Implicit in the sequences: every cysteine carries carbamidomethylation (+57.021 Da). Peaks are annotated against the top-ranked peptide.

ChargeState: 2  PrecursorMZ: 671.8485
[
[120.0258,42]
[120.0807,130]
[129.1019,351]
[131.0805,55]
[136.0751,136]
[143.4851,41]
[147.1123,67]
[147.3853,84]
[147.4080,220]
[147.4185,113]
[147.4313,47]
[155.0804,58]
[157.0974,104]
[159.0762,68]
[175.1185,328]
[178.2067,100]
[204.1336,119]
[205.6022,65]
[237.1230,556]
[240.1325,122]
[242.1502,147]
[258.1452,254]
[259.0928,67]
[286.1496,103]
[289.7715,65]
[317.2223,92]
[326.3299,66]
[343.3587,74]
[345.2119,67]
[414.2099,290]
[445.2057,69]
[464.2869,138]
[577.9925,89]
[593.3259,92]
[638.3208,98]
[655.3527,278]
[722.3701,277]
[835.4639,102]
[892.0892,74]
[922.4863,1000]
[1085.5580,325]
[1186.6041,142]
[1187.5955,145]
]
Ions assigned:
120.0807	Imm-F
129.1019	a2
136.0751	Imm-Y
147.1123	y1
157.0974	b2
204.1336	y2
240.1325	b3-H2O
258.1452	b3
259.0928	int(EE)
317.2223	y3
464.2869	y4
593.3259	y5
722.3701	y6
835.4639	y7
922.4863	y8
1085.5580	y9
1186.6041	y10
Putative peptide: GVTYSLEEFLGK
ID confidence: 99%
Elemental formula: C62H95N13O20; Bond coverage: 10 of 11; Protein match: Phosphatidylserine decarboxylase proenzyme, mitochondrial (LOC113509045, A0A7E5X5Q1)

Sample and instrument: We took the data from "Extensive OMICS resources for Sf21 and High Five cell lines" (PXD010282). The study covers Spodoptera frugiperda and Trichoplusia ni. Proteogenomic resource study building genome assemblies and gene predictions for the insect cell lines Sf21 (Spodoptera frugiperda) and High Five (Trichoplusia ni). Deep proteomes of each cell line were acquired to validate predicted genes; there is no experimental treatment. Recorded for this sample: strain: High Five; material: cells; extract: tryptic peptides, high pH reversed-phase prefractionated; method: MaxQuant Andromeda peak list, HCD FTMS. The digestion used trypsin. Peaks come from MaxQuant's processed lists, in which most multiply charged fragments are given as 1+.